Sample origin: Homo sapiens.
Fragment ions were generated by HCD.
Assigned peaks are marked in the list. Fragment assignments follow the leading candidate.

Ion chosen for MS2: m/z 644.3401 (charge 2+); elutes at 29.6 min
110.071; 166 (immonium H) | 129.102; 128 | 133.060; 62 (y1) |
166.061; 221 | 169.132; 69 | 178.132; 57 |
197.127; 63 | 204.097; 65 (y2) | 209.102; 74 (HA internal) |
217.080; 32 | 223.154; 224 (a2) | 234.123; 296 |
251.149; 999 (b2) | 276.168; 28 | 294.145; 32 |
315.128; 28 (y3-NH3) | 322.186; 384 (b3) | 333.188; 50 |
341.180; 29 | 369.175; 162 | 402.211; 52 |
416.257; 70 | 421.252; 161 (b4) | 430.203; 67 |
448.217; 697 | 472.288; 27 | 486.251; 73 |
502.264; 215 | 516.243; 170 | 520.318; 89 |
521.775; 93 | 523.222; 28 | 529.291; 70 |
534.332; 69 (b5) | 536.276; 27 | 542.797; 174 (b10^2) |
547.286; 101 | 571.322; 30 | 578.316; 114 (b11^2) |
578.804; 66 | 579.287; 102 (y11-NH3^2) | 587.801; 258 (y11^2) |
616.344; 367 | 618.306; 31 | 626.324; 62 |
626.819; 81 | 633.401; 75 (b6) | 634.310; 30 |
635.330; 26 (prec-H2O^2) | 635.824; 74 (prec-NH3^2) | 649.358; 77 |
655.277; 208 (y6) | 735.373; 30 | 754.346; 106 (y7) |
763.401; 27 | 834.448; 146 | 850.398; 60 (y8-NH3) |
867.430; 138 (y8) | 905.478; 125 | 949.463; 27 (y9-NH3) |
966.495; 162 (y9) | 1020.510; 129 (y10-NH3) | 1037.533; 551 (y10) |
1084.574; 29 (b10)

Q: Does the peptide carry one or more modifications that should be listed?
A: No, there is none to report.

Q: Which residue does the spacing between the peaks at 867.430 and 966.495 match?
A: Gap of 99.065 observed, consistent with residue mass 99.068 for valine (V).

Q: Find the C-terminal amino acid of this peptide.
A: N, that is, asparagine.

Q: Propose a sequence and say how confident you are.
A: LHAVLVHEGQAN, 0.99

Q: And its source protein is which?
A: Ubiquitin carboxyl-terminal hydrolase 28 (USP28, Q96RU2), residues 586 to 597; it is shared, with other genes numbering 1.

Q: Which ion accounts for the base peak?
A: That peak, m/z 251.149, is b2: the first 2 residues (LH), charge 1+.

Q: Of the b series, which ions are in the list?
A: b2, b3, b4, b5, b6, b10 and b11.

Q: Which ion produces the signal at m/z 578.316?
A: The peak at m/z 578.316 is assigned to b11^2, which represents the first 11 residues (LHAVLVHEGQA), charge 2+.